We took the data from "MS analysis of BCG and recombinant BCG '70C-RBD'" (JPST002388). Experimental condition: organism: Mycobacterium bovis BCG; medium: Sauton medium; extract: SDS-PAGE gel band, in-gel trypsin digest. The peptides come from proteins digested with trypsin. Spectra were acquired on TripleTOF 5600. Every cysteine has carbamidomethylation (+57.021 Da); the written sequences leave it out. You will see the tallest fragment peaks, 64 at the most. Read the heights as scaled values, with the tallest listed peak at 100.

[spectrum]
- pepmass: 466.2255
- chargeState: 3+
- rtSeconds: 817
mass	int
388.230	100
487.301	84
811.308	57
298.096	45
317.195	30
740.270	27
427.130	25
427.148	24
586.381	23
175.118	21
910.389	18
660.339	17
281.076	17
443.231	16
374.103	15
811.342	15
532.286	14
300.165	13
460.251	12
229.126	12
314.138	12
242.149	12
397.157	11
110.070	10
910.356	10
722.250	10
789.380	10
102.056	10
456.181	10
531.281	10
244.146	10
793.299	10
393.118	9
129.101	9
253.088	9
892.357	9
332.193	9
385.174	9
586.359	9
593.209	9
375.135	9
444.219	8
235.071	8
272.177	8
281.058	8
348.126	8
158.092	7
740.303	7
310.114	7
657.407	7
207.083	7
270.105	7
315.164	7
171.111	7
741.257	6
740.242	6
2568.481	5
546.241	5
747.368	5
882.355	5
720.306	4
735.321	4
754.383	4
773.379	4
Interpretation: CHEPSEAVVAAAR, probability 99%
Modifications: only the fixed ones
Elemental formula: C57H93N19O20S
Theoretical neutral mass: 1395.6565 Da
Precursor mass error: -1.3 ppm
Explained intensity: 61%
Bonds covered: 8 of 12
Peak assignments: 102.06: imm(E), 110.07: imm(H), 158.09: y1-NH3, 171.11: internal AV, 175.12: y1, 229.13: y2-NH3, 242.15: internal VAA, 244.15: y5²⁺, 270.11: a2, 298.10: b2, 300.17: y3-NH3, 314.14: internal EPS, 317.20: y3, 385.17: internal PSEA, 388.23: y4, 397.16: b7-H2O²⁺, 427.15: b3, 487.30: y5, 586.36: y6, 593.21: b5-H2O, 657.41: y7, 722.25: b6-H2O, 740.27: b6, 793.30: b7-H2O, 811.31: b7, 892.36: b8-H2O, 910.36: b8